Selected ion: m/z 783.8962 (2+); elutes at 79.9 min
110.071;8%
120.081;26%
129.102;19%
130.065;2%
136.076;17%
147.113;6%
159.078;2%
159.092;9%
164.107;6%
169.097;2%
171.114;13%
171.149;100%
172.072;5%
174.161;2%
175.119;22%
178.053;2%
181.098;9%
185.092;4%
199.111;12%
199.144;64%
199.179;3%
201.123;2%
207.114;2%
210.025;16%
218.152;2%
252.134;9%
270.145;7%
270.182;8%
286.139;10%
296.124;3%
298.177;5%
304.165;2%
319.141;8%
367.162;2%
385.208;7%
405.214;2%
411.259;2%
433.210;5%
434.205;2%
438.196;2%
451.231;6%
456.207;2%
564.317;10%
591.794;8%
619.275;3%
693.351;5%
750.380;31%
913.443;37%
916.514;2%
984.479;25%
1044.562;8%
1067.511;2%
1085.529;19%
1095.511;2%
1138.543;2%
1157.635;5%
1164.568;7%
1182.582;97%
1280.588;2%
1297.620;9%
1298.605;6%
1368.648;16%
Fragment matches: {"175.119": "y1 +R", "304.165": "y2 +E", "451.231": "y3 +F", "564.317": "y4 +I", "693.351": "y5 +E", "750.380": "y6 +G", "913.443": "y7 +Y", "984.479": "y8 +A", "1085.529": "y9 +T", "1182.582": "y10 +P", "591.794": "y10 2+", "1297.620": "y11 +D", "1368.648": "y12 +A", "199.144": "b2 +VV", "270.182": "b3 +A", "385.208": "b4 +D", "434.205": "y3-NH3", "1067.511": "y9-H2O", "1164.568": "y10-H2O", "1280.588": "y11-NH3", "171.149": "a2", "171.114": "internal VA", "252.134": "internal PTA-H2O", "270.145": "internal PTA", "286.139": "internal VAD", "433.210": "internal PTAY", "619.275": "internal PTAYGE", "120.081": "F immonium", "136.076": "Y immonium"}
Match: VVADPTAYGEIFER, firm
Modified residues: none | Error: +3.4 ppm | Matched intensity: 78% | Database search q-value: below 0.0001 | Precursor neutral mass: 1565.778 Da

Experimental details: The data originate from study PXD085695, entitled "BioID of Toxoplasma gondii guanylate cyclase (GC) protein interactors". Taxon: Toxoplasma gondii RH. Enzyme: trypsin. Acquisition instrument: Q Exactive.